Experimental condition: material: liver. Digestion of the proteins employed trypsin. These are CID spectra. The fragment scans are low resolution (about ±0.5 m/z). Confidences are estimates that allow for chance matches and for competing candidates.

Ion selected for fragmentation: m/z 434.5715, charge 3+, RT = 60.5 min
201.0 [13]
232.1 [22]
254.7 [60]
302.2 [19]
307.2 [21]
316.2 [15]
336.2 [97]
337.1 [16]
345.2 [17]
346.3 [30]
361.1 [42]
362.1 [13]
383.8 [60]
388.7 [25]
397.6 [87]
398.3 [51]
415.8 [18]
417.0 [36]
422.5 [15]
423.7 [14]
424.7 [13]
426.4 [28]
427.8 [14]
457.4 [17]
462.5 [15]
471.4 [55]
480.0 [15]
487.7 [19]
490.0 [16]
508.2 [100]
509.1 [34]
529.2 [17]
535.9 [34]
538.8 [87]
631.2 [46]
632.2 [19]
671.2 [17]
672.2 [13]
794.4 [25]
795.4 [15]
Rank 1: FRLTLYFEGR - high, 99%
Explained intensity: 60%; Bond coverage: 5 of 9; Residues whose order the peaks leave open: F1-L3, T4-L5, G9-R10
Peak annotations: 232.1 [y2] | 361.1 [y3] | 508.2 [y4] | 254.7 [y4 2+] | 671.2 [y5] | 336.2 [y5 2+] | 417.0 [b3] | 631.2 [b5] | 316.2 [b5 2+] | 794.4 [b6] | 397.6 [b6 2+] | 471.4 [b7 2+] | 535.9 [b8 2+] | 307.2 [b5-H2O 2+] | 388.7 [b6-H2O 2+] | 362.1 [y3 13C] | 509.1 [y4 13C] | 632.2 [b5 13C] | 795.4 [b6 13C]